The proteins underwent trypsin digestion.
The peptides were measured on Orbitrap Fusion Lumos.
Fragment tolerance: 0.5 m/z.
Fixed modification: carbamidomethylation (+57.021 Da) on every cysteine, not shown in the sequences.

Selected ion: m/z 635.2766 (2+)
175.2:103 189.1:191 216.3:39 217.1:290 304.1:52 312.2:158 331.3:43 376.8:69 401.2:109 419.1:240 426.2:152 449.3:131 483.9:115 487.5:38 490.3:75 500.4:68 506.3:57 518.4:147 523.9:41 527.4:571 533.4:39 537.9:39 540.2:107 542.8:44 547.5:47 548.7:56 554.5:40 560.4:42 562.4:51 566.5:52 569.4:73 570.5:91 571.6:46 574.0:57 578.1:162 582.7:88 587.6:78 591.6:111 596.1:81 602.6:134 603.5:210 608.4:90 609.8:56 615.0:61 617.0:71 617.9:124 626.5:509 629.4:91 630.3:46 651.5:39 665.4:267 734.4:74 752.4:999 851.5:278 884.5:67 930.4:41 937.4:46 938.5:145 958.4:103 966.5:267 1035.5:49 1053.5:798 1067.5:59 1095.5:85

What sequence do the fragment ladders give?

The precursor's neutral mass is 1268.539 Da, given m/z 635.2766 and charge 2+.

Start at 19.018 (water plus a proton) and follow the y series from the C-terminus:
y1 175.2: +156.2 = R
y2 312.2: +137.0 = H
y3 449.3: +137.1 = H
y5 665.4: +216.1 = perhaps D + T, or E + S (order unknown)
y6 752.4: +87.0 = S
y7 851.5: +99.1 = V
y8 966.5: +115.0 = D
y9 1053.5: +87.0 = S
Final y -> MH+: 216.0 = perhaps D + T, or E + S (order unknown)

b series from the N-terminal end, starting value H+ (1.007):
b2 217.1: +216.1 = perhaps D + T, or E + S (order unknown)
b3 304.1: +87.0 = S
b4 419.1: +115.0 = D
b(n) 958.4: +539.3 = residues left unassigned
b(n) 1095.5: +137.1 = H
Last b ion to MH+ minus water: 156.0 = R

What the steps support is <gap 216.1>SDVS<gap 216.1>HHR; they leave the rest open.

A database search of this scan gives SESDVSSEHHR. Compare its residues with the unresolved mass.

SE weighs 216.075, for the gap of 216.1.
SE weighs 216.075, for the gap of 216.1.
Total: 1268.538 Da calculated, 1268.539 Da from the precursor.

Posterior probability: 0.99
Marked peaks: 175.2: y1 +R, 312.2: y2 +H, 449.3: y3 +H, 665.4: y5 +SE, 752.4: y6 +S, 376.8: y6++, 851.5: y7 +V, 426.2: y7++, 966.5: y8 +D, 483.9: y8++, 1053.5: y9 +S, 527.4: y9++, 217.1: b2 +SE, 304.1: b3 +S, 419.1: b4 +D, 958.4: b9, 1095.5: b10 +H, 560.4: y4-H2O, 734.4: y6-H2O, 1035.5: y9-H2O, 401.2: b4-H2O, 500.4: b5-H2O, 189.1: a2, 490.3: a5, 930.4: a9, 1067.5: a10, 518.4: b5 or y9-H2O++, 626.5: p-H2O++